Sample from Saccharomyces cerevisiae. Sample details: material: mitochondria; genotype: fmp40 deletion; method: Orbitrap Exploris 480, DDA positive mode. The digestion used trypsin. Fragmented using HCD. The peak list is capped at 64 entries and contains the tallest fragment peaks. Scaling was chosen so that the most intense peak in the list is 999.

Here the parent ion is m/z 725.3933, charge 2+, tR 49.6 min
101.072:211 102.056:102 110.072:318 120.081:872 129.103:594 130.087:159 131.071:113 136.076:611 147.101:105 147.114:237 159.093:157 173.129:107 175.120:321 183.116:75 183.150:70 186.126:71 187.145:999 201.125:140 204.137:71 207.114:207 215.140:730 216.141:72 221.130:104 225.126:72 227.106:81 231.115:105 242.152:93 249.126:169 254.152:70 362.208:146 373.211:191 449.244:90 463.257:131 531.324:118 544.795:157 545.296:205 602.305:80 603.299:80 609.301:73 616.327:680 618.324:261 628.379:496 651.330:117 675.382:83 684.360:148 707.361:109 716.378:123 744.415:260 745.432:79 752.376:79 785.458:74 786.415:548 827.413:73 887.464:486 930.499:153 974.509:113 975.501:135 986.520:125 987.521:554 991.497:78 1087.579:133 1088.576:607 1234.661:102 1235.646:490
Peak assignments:
175.12 y1 +R
616.33 y5
744.42 y6 +K
930.50 y7 +W
987.52 y8 +G
1088.58 y9 +T
544.80 y9 2+
1235.65 y10 +F
618.32 y10 2+
215.14 b2 +TL
362.21 b3 +F
463.26 b4 +T
187.15 a2
716.38 p-H2O 2+
221.13 internal FT-CO
231.12 internal MV
249.13 internal FT
120.08 Imm-F
159.09 Imm-W
545.30 y9 2+ M+1
Candidate: TLFTGWKPNMVR
ID confidence: confident, 99%
Elemental formula: C67H104N18O16S
Calculated mass: 1448.7598 Da
Cleavages seen: 7 of 11
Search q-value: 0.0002
From protein: Mitochondrial dicarboxylate transporter (DIC1, Q06143)
Observed mass: 1448.772 Da
Order taken from the database: T1-L2, P8-V11